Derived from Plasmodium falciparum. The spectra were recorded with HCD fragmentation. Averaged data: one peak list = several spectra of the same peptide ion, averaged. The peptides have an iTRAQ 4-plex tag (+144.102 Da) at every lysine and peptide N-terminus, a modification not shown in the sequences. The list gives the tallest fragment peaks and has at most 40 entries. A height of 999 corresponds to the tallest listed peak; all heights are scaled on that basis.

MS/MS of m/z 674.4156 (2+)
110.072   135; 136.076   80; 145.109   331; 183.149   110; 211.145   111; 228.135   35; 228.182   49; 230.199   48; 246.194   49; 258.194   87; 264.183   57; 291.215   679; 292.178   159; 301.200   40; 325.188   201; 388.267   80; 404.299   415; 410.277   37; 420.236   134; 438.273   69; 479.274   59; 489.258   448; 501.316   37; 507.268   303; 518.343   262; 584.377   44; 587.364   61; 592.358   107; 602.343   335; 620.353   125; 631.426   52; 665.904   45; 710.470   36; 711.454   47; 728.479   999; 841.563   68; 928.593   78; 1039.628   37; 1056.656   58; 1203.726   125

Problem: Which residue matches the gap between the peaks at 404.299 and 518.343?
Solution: The gap is 114.044, which matches asparagine (N), residue mass 114.043.

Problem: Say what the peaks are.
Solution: 291.215 y1 +K, 404.299 y2 +I, 518.343 y3 +N, 631.426 y4 +I, 728.479 y5 +P, 841.563 y6 +I, 928.593 y7 +S, 1056.656 y8 +Q, 292.178 b1 +F, 420.236 b2 +Q, 507.268 b3 +S, 620.353 b4 +I, 501.316 y3-NH3, 711.454 y5-NH3, 489.258 b3-H2O, 602.343 b4-H2O, 264.183 a1, 479.274 a3, 592.358 a4, 665.904 parent-NH3^2, 183.149 int. IP-CO, 211.145 int. IP, 228.135 int. IN, 325.188 int. PIN, 438.273 int. IPIN, 145.109 cleaved tag

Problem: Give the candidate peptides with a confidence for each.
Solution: FQSIPINIK
Reliability: 0.99
Alternatives: none

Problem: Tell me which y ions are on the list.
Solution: y1, y2, y3, y4, y5, y6, y7 and y8.

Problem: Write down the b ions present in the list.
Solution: b1, b2, b3 and b4.

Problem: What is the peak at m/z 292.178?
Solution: m/z 292.178 is b1: the first residue (F), charge 1+.